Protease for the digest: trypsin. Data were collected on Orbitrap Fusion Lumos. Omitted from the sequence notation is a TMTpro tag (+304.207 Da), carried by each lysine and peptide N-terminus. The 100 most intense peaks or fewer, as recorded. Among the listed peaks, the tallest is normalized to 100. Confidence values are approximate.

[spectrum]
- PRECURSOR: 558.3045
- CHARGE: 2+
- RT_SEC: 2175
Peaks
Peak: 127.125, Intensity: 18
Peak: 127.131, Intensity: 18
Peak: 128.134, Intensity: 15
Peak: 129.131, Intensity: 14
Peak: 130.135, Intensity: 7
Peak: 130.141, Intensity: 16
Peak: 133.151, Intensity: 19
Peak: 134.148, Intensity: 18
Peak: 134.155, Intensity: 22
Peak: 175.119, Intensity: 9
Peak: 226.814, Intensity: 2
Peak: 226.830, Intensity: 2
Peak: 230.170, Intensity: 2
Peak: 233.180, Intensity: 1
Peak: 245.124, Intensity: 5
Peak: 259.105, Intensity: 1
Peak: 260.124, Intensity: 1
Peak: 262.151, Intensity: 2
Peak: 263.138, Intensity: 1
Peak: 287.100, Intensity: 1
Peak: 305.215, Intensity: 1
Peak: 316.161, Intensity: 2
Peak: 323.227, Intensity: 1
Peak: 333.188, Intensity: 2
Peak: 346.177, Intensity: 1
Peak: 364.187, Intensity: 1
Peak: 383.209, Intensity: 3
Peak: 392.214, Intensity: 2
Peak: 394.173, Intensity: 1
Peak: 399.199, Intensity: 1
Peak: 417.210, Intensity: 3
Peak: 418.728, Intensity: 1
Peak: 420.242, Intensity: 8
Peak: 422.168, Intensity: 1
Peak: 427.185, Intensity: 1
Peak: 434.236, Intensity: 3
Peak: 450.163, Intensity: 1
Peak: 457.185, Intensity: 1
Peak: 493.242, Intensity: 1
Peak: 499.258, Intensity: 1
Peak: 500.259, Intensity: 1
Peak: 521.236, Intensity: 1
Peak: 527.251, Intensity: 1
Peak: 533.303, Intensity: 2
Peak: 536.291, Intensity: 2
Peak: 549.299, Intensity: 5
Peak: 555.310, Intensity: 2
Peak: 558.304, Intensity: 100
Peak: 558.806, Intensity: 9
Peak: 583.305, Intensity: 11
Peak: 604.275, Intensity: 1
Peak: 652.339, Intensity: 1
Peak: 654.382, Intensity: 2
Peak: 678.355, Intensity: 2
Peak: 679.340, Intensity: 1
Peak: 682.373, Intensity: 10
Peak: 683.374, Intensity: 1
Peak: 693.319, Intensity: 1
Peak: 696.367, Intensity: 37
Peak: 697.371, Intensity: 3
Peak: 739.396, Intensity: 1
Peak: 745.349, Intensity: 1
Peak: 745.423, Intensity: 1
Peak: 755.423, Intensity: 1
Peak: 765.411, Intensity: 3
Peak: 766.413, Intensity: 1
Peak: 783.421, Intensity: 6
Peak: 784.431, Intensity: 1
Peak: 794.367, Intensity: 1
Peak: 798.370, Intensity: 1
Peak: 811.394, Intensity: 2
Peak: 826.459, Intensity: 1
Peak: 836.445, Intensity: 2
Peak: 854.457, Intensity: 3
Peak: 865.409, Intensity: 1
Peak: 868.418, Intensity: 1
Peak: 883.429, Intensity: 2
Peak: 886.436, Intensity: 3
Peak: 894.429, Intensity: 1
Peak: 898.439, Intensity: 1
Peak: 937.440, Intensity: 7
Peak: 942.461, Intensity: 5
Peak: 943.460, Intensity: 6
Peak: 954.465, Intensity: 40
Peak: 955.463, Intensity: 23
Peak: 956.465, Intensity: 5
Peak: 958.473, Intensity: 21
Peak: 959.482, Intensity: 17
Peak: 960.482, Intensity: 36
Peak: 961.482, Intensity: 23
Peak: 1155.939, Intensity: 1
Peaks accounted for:
175.119 y1+
262.151 y2+
333.188 y3+
434.236 y4+
533.303 y5+
696.367 y6+
420.242 b1+
583.305 b2+
682.373 b3+
783.421 b4+
854.457 b5+
245.124 y2-NH3+
316.161 y3-NH3+
417.210 y4-NH3+
678.355 y6-H2O+
679.340 y6-NH3+
765.411 b4-H2O+
836.445 b5-H2O+
555.310 a2+
654.382 a3+
755.423 a4+
826.459 a5+
549.299 p-H2O++
558.304 p++
260.124 int TAS
263.138 int YV
346.177 int YVT-H2O
364.187 int YVT
305.215 whole tag
127.125 tag reporter
127.131 tag reporter
128.134 tag reporter
129.131 tag reporter
130.135 tag reporter
130.141 tag reporter
133.151 tag reporter
134.148 tag reporter
134.155 tag reporter
558.806 p++ iso1
683.374 b3+ iso1
697.371 y6+ iso1
766.413 b4-H2O+ iso1
784.431 b4+ iso1
Putative IDs:
* DYVTASR, probability 99%
Explained intensity: 63%
Bond coverage: 6 of 6
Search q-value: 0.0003
Precursor neutral mass: 1114.594 Da
Residues whose order the peaks leave open: none